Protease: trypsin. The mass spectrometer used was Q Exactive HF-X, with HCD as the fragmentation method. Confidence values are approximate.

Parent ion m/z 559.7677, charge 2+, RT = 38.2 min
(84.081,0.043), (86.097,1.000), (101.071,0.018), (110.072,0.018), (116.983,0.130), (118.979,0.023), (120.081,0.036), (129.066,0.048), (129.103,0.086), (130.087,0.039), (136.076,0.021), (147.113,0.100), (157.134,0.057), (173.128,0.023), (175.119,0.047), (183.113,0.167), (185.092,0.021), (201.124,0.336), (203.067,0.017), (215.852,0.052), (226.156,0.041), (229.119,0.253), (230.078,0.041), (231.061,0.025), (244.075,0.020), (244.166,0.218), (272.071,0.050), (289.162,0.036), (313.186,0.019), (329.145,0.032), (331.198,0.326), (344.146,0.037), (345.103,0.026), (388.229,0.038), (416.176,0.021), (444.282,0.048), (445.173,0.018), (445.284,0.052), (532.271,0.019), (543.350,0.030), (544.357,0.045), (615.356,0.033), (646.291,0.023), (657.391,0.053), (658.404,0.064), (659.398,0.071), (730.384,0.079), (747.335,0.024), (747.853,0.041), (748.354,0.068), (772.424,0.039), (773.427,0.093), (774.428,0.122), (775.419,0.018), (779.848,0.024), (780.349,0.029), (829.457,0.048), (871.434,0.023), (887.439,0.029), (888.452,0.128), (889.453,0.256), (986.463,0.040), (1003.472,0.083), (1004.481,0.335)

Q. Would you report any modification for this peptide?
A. Yes. On the peptide: carbamidomethylation on C2.

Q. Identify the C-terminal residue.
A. R (arginine).

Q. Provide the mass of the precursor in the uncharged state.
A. It comes to 1117.521 Da, via (m/z − 1.00728) × 2.

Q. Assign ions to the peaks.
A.
mz,ion
175.119,y1 +R
289.162,y2 +N
388.229,y3 +V
615.356,y5 +NL
730.384,y6 +D
829.457,y7 +V
272.071,b2-18
329.145,VDN internal
86.097,imm(L/I)

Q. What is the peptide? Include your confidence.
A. {"EC[Carbamidomethyl]VDNLVNR": "99%"}

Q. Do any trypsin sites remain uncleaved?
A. None.

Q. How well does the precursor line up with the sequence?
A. Calculated m/z: 559.7666; error: +2.0 ppm.